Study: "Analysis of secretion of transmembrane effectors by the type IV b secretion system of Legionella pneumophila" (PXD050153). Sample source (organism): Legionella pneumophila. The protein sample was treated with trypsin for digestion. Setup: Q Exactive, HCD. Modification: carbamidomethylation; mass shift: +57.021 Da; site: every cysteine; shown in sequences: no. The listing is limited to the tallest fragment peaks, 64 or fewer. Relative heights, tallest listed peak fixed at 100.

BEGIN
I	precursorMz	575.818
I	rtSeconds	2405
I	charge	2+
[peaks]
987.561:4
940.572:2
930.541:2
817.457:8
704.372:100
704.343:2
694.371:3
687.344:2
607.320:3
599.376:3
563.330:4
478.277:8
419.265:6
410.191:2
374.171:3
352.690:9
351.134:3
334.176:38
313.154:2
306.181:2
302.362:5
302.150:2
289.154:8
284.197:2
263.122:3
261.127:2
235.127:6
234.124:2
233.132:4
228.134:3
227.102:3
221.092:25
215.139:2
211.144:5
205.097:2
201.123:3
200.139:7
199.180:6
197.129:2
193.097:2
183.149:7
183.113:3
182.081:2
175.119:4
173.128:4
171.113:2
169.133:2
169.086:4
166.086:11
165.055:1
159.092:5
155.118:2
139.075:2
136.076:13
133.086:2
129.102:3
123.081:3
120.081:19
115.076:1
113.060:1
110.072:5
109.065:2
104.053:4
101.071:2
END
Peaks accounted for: 704.372 [y6], 334.176 [b3], 221.092 [b2], 120.081 [immonium F], 136.076 [immonium Y], 352.690 [y6²⁺], 478.277 [y4], 817.457 [y7], 183.149 [IP-CO internal], 211.144 [IP internal], 987.561 [y9], 175.119 [y1], 374.171 [PEF internal], 227.102 [PE internal], 607.320 [y5], 930.541 [y8], 687.344 [y6-NH3], 171.113 [GL internal], 306.181 [a3], 193.097 [a2], 284.197 [GLI internal]
Suggested sequence: YGLIPEFVGR, probability 99%
PTMs: none
Elemental formula: C55H83N13O14
Intensity explained: 64%
Cleavages seen: 7 of 9
Protein's organism: Legionella pneumophila
Neutral mass: 1149.621 Da